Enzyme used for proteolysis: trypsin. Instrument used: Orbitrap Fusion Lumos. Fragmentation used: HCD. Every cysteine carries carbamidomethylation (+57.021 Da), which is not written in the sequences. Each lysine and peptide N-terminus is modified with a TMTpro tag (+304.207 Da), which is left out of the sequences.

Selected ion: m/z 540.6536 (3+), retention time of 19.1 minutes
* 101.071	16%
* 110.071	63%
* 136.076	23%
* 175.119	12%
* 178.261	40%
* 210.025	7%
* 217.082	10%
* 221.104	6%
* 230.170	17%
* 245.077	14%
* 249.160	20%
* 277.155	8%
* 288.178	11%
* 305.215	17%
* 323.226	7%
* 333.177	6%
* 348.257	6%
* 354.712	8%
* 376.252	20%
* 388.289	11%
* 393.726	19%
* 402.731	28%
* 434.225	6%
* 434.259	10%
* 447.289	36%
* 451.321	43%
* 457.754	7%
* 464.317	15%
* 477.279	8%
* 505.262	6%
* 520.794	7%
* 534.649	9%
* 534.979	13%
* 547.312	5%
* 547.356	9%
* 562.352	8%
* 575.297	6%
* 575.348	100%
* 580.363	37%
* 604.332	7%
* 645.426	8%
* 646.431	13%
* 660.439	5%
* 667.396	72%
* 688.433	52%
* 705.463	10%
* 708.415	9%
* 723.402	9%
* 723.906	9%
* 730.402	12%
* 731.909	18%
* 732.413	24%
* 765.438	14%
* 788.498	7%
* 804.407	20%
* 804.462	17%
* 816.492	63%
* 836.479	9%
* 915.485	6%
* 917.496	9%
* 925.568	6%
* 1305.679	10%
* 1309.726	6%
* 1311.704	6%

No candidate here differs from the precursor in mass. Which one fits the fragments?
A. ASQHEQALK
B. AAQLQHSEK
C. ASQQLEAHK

AAQLQHSEK, labeled B.

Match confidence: firm
Fragment matches:
- 451.32: y1
- 580.36: y2
- 667.40: y3
- 804.46: y4
- 402.73: y4++
- 376.25: b1
- 447.29: b2
- 575.35: b3
- 688.43: b4
- 816.49: b5
- 477.28: b6++
- 520.79: b7++
- 562.35: y2-H2O
- 393.73: y4-H2O++
- 915.49: y5-NH3
- 457.75: y5-H2O++
- 348.26: a1
- 547.36: a3
- 660.44: a4
- 788.50: a5
- 534.65: p-H2O+++
- 534.98: p-NH3+++
- 217.08: SE internal
- 101.07: imm Q
- 110.07: imm H
- 305.22: whole tag